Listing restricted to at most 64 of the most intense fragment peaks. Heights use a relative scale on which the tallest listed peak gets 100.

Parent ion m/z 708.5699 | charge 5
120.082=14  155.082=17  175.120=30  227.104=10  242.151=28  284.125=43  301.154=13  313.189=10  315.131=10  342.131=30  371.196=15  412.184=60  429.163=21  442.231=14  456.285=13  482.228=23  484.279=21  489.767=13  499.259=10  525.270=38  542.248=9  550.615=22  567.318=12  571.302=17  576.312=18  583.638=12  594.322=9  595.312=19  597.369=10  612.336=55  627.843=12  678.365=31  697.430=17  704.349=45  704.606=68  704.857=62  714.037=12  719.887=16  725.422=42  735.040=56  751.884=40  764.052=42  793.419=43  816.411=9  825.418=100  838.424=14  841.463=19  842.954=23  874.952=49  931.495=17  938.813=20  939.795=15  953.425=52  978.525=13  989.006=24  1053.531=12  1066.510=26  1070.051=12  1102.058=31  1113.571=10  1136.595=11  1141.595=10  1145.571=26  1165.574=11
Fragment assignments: 120.082 (F immonium), 155.082 (int. PG), 175.120 (y1), 227.104 (int. PE), 242.151 (b2), 284.125 (int. PGE), 313.189 (b3), 315.131 (int. GEQ), 342.131 (int. PED), 371.196 (int. EQI), 412.184 (int. PGEQ), 429.163 (int. SPED), 442.231 (b4), 489.767 (y8^2+), 525.270 (int. PGEQI), 550.615 (y13^3+), 571.302 (y9^2+), 576.312 (y5), 583.638 (y14^3+), 594.322 (b6-H2O), 595.312 (b6-NH3), 612.336 (b6), 627.843 (y10^2+), 678.365 (y11^2+), 697.430 (a7), 719.887 (y12-CH4SO^2+), 725.422 (b7), 735.040 (y18^3+), 751.884 (y12^2+), 764.052 (y19^3+), 793.419 (y13-CH4SO^2+), 816.411 (y13-H2O^2+), 825.418 (y13^2+), 841.463 (y7), 842.954 (y14-CH4SO^2+), 874.952 (y14^2+), 931.495 (y15^2+), 938.813 (y24^3+), 978.525 (y8), 989.006 (y16^2+), 1053.531 (y17^2+), 1070.051 (y18-CH4SO^2+), 1102.058 (y18^2+), 1113.571 (y19-CH4SO^2+), 1136.595 (b11), 1141.595 (y9), 1145.571 (y19^2+)
Candidate: LQAELGIPGEQISPEDIVFM[Oxidation]TIYHHKAKSDR
Confidence: confident, 99%
Modified residues: oxidation on M20
Calculated monoisotopic mass: 3537.7926 Da
Mass error: +5.8 ppm
From protein: Isopentenyl-diphosphate delta-isomerase 2 (IDI2, Q9BXS1)
Protein positions: 112-142
Organism: Homo sapiens
Stretches of unproven order: L1-Q2, L5-G6, P8-Q11, H25-K26, A27-D30

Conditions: Sample origin: Homo sapiens. Protease: trypsin. Dissociation method: HCD.